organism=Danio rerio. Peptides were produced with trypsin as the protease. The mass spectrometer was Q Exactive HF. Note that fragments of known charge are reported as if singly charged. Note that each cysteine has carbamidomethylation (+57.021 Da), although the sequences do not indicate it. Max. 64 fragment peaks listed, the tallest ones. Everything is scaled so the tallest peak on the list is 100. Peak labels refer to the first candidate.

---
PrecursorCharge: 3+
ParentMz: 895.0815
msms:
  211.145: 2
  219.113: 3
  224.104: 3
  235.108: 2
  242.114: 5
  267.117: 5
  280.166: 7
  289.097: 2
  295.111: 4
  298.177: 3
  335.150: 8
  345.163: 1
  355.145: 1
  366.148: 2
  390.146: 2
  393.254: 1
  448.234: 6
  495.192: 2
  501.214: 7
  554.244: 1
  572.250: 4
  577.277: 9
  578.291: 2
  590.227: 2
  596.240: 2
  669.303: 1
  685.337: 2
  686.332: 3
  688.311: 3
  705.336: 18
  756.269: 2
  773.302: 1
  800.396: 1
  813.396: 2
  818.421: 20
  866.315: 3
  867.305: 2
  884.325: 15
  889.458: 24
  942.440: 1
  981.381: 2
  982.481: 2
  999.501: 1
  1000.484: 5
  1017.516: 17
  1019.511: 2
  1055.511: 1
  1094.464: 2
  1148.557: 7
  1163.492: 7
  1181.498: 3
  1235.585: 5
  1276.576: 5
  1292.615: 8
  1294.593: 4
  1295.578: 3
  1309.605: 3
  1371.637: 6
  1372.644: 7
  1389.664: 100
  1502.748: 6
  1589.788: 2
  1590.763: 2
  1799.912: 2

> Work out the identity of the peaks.
211.15 internal PL | 224.10 internal PGS-H2O | 242.11 internal PGS | 267.12 a2 | 280.17 internal PLS-H2O | 289.10 internal CQ | 295.11 b2 | 298.18 internal PLS | 335.15 y2 | 366.15 b3 | 390.15 internal TCQ | 448.23 y3 | 495.19 b4 | 501.21 internal PGSMQ | 572.25 internal PGSMQA | 577.28 y4 | 596.24 b5 | 686.33 y12-H2O²⁺ | 688.31 y5-NH3 | 705.34 y5 | 756.27 b6 | 818.42 y6 | 866.32 b7-H2O | 867.31 b7-NH3 | 884.33 b7 | 889.46 y7 | 981.38 b8 | 999.50 y8-H2O | 1000.48 y8-NH3 | 1017.52 y8 | 1094.46 b9 | 1148.56 y9 | 1163.49 b10-H2O | 1181.50 b10 | 1235.59 y10 | 1276.58 b11-H2O | 1292.62 y11 | 1294.59 b11 | 1372.64 y12-NH3 | 1389.66 y12 | 1502.75 y13 | 1589.79 y14 | 1799.91 y16

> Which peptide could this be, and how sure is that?
YMAETCQPLSLPGSMQALQELCR, high

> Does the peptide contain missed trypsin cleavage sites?
No, none.

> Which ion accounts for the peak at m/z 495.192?
What appears at m/z 495.192 is b4, namely the first 4 residues (YMAE), charge 1+.

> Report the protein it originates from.
Troponin I type 2a (Skeletal, fast), tandem duplicate 1 isoform X1 (tnni2a.1, A0AC58IV62), residues 40 to 62.